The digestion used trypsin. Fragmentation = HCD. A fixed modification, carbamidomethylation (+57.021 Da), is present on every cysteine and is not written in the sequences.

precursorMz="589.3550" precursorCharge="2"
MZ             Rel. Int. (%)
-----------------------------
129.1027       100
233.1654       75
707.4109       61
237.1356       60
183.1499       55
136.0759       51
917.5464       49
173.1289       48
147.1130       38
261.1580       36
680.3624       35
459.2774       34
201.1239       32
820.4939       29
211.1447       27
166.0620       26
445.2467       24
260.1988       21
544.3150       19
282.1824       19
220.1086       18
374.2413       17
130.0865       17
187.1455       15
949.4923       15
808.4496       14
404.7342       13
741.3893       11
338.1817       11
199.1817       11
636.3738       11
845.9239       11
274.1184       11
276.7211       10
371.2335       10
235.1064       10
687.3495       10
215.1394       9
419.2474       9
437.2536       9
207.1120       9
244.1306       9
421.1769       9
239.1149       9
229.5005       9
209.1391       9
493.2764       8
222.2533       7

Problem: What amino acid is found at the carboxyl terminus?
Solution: K (lysine).

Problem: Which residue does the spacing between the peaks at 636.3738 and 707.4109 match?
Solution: A difference of 71.0371 is observed; it matches alanine (A), residue mass 71.0371.

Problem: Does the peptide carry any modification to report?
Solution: No, none to report.

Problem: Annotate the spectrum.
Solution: 129.1027 (y(1)-H2O), 130.0865 (y(1)-NH3), 136.0759 (imm(Y)), 147.1130 (y(1)), 233.1654 (a(2)), 244.1306 (y(2)-NH3), 261.1580 (b(2)), 282.1824 (internal PLA), 374.2413 (y(3)), 445.2467 (internal PLAY), 459.2774 (y(8)^2), 544.3150 (internal PLAYV), 636.3738 (y(5)), 707.4109 (y(6)), 820.4939 (y(7)), 917.5464 (b(8))

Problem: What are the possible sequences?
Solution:
1. FLPLAYVLNK [confident, 99%]

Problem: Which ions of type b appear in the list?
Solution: b2 and b8.